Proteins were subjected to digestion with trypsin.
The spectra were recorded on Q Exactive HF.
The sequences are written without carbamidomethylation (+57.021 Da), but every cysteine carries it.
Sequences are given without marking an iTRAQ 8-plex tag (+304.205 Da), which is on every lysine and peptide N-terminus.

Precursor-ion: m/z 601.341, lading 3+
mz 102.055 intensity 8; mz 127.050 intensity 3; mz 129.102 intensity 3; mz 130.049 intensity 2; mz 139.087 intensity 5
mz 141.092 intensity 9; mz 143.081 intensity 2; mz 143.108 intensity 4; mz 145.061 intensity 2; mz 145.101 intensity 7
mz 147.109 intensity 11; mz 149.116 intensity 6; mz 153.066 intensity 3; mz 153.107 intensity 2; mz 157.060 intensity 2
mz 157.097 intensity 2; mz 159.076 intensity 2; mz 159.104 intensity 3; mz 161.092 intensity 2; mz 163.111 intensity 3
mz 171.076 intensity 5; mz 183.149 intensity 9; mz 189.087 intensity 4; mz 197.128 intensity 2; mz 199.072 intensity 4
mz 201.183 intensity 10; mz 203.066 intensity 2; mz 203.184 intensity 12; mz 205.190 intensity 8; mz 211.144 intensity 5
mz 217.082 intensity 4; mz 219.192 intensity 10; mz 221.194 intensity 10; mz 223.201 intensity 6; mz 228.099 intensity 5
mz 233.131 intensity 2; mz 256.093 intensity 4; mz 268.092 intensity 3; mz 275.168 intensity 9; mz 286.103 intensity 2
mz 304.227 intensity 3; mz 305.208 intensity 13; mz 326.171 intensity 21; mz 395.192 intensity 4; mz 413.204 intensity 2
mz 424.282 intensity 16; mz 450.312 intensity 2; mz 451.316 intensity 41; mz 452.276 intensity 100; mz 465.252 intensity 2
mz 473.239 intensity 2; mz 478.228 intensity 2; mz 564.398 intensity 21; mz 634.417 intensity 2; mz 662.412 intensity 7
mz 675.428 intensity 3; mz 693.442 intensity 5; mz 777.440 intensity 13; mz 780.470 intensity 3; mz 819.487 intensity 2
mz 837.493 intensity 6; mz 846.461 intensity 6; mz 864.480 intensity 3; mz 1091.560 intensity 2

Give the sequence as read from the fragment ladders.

Precursor (3+) at m/z 601.341: neutral mass 1801.001 Da.

y fragments, read from the C-terminus, starting with one water and one proton (19.018):
y1 451.316: +432.298 = K(+304.21)
y2 564.398: +113.082 = L/I
y3 693.442: +129.044 = E
y4 780.470: +87.028 = S
y5 837.493: +57.023 = G
MH+ minus the last y ion: 964.52 = a stretch of undetermined residues

b series from the N-terminal end, starting value H+ (1.007):
b1 452.276: +451.269 = F with the terminal +304.21
b3 662.412: +210.136 = perhaps L/I + P (order unknown)
b4 777.440: +115.028 = D
b5 864.480: +87.040 = S

Between the cleavages of b 864.480 and y 837.493, by the precursor mass: 101.04 = T

That gives F{210.136}DSTGSELK; these steps do not settle the rest. Leu and Ile weigh the same, so both are written L.

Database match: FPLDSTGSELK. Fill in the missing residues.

210.136 = PL (calculated 210.137)
Peptide mass: 1801.008 Da (calculated).

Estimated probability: 99%
Marked peaks: 451.316 (y1) | 564.398 (y2) | 693.442 (y3) | 780.470 (y4) | 837.493 (y5) | 452.276 (b1) | 662.412 (b3) | 777.440 (b4) | 864.480 (b5) | 675.428 (y3-H2O) | 819.487 (y5-H2O) | 846.461 (b5-H2O) | 1091.560 (b8-H2O) | 424.282 (a1) | 634.417 (a3) | 127.050 (int GS-H2O) | 145.061 (int GS) | 159.076 (int TG) | 161.092 (int ST-CO) | 171.076 (int ST-H2O) | 183.149 (int PL-CO) | 189.087 (int ST) | 199.072 (int SE-H2O) | 203.066 (int DS) | 211.144 (int PL) | 217.082 (int SE) | 326.171 (int PLD) | 413.204 (int PLDS) | 102.055 (imm(E)) | 305.208 (tag ion)